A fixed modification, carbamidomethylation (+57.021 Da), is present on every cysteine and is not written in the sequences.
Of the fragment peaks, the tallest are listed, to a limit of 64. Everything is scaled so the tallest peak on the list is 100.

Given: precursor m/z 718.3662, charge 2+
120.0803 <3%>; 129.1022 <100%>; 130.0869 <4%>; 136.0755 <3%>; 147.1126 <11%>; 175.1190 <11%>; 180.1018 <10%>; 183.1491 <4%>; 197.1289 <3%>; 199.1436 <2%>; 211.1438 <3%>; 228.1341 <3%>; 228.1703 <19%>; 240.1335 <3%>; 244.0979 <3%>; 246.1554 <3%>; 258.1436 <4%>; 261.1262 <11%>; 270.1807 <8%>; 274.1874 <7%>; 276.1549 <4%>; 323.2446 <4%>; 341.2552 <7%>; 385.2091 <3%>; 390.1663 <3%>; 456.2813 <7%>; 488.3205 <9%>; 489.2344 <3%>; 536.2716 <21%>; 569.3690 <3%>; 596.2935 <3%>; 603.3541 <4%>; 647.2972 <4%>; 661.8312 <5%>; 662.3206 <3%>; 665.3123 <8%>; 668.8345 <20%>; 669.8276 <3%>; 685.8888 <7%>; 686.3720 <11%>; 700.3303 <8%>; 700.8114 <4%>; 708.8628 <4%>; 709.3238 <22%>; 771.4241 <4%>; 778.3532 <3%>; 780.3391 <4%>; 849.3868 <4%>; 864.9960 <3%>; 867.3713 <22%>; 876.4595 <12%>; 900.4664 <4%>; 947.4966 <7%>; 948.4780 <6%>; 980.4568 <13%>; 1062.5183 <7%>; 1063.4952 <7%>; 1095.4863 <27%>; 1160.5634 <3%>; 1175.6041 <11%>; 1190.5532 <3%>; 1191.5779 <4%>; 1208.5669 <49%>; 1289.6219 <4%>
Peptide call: VKLDISDEPYEK
Estimated confidence: likely
Other possibilities: VKLDLSDEPYEK, unlikely
The I/L forms fit the peaks equally well.
Precursor neutral mass: 1434.718 Da
Annotation under the best match: y1-H2O 129.1022; y1-NH3 130.0869; immonium Y 136.0755; y1 147.1126; b2-NH3 211.1438; b2 228.1703; y2-H2O 258.1436; y2 276.1549; b3-H2O 323.2446; b3 341.2552; internal-EPY 390.1663; b4 456.2813; y4 536.2716; b5 569.3690; y5-H2O 647.2972; y5 665.3123; y11++ 668.8345; b7 771.4241; y6 780.3391; y7 867.3713; b8 900.4664; y8 980.4568; y9 1095.4863; y10-H2O 1190.5532; y10 1208.5669; b11 1289.6219

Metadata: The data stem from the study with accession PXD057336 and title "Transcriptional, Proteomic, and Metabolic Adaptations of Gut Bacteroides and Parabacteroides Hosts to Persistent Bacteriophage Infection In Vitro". The enzyme used for digestion was trypsin. For these measurements the instrument was Orbitrap Exploris 480 and fragmentation was done by HCD.